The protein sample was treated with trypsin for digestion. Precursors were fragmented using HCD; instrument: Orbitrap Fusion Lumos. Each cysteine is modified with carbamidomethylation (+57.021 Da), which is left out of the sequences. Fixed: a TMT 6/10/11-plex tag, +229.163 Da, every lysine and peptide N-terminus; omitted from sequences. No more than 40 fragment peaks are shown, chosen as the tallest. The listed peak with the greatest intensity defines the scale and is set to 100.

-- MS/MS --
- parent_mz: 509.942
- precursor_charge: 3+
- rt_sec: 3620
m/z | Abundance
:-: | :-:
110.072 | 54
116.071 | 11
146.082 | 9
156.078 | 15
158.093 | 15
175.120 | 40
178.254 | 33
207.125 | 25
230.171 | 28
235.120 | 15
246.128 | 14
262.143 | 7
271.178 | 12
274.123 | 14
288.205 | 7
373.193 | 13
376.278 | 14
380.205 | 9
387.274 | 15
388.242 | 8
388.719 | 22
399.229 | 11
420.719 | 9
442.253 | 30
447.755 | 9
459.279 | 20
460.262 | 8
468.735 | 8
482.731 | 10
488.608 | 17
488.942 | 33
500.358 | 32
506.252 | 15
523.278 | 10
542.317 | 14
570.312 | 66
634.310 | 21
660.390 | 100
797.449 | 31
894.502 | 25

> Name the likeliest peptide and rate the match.
M[Oxidation]EQPHCIVLR
P(correct): 0.99
Not ruled out: n/a

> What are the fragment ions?
- 175.120: y1
- 288.205: y2
- 387.274: y3
- 500.358: y4
- 660.390: y5
- 797.449: y6
- 399.229: y6(2+)
- 894.502: y7
- 447.755: y7(2+)
- 506.252: b2
- 634.310: b3
- 158.093: y1-NH3
- 271.178: y2-NH3
- 442.253: b2-CH4SO
- 570.312: b3-CH4SO
- 488.608: precursor-CH4SO(3+)
- 207.125: int(PH-CO)
- 235.120: int(PH)
- 246.128: int(CI-CO)
- 274.123: int(CI)
- 373.193: int(CIV)
- 110.072: imm H
- 230.171: intact tag

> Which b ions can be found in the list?
b2 and b3.